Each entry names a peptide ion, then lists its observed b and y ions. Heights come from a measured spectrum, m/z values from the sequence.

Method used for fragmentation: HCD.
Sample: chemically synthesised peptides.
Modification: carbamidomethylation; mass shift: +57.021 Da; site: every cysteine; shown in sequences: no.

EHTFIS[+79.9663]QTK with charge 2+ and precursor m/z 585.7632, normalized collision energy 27
147.113[150] <y1>
248.160[100] <y2>
267.109[1000] <b2>
368.156[190] <b3>
376.219[40] <y3>
521.242[100] <y8 2+>
543.217[120] <y4>
628.309[40] <b5>
656.302[40] <y5>
803.370[120] <y6>
904.418[360] <y7>

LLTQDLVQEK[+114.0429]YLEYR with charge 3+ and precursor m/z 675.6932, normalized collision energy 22
175.119[20] <y1>
227.175[240] <b2>
328.223[30] <b3>
338.182[60] <y2>
467.225[40] <y3>
493.259[40] <y6 2+>
557.780[60] <y7 2+>
571.309[40] <b5>
580.309[80] <y4>
621.809[70] <y8 2+>
671.344[80] <y9 2+>
727.886[30] <y10 2+>
743.372[130] <y5>
785.399[110] <y11 2+>
849.428[100] <y12 2+>
899.952[1000] <y13 2+>
956.494[110] <y14 2+>
1114.553[50] <y7>
1242.611[50] <y8>

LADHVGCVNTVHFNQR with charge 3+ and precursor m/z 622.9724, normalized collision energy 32
175.119[110] <y1>
185.128[60] <b2>
297.156[20] <b6 2+>
300.155[40] <b3>
303.178[30] <y2>
351.178[430] <y5 2+>
377.171[30] <b7 2+>
400.712[50] <y6 2+>
417.220[180] <y3>
426.705[10] <b8 2+>
437.214[220] <b4>
451.236[30] <y7 2+>
483.727[40] <b9 2+>
534.251[80] <b10 2+>
536.283[170] <b5>
557.791[60] <y9 2+>
564.289[550] <y4>
593.304[30] <b6>
637.807[40] <y10 2+>
652.314[30] <b12 2+>
666.317[450] <y11 2+>
701.348[1000] <y5>
715.852[200] <y12 2+>
753.335[130] <b7>
784.381[60] <y13 2+>
800.416[190] <y6>
841.894[60] <y14 2+>
852.403[90] <b8>
877.413[30] <y15 2+>
901.464[120] <y7>
966.446[80] <b9>
1015.507[150] <y8>
1067.494[50] <b10>
1114.575[40] <y9>
1166.562[30] <b11>
1331.627[40] <y11>